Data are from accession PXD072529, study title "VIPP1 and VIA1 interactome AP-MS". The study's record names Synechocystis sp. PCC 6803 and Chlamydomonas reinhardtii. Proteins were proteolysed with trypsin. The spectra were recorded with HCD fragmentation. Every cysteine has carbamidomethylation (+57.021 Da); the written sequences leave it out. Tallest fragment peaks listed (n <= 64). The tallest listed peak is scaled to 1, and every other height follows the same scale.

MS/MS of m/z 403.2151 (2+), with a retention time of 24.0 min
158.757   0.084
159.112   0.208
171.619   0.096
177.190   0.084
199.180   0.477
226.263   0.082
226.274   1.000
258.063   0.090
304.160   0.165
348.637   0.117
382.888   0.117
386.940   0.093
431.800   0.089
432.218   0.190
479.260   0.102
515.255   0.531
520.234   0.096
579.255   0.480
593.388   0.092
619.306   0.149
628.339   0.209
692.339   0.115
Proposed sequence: IIM(ox)GAER (very strong, 99%)
Theoretical neutral mass: 804.4164 Da
Share of listed intensity explained: 46%
Bonds covered: 4 of 6
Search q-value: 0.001
Source protein: AAA+ ATPase domain-containing protein (CHLRE_13g568400v5, A0A2K3CZG9)
Observed mass: 804.416 Da
Order taken from the database: G4-A5, E6-R7
Peak labels:
158.757   0.084 (unknown)
159.112   0.208 (unknown)
171.619   0.096 (unknown)
177.190   0.084 (unknown)
199.180   0.477 (a2)
226.263   0.082 (unknown)
226.274   1.000 (unknown)
258.063   0.090 (unknown)
304.160   0.165 (y2)
348.637   0.117 (unknown)
382.888   0.117 (unknown)
386.940   0.093 (unknown)
431.800   0.089 (unknown)
432.218   0.190 (y4)
479.260   0.102 (unknown)
515.255   0.531 (y5-CH4SO)
520.234   0.096 (unknown)
579.255   0.480 (y5)
593.388   0.092 (unknown)
619.306   0.149 (unknown)
628.339   0.209 (y6-CH4SO)
692.339   0.115 (y6)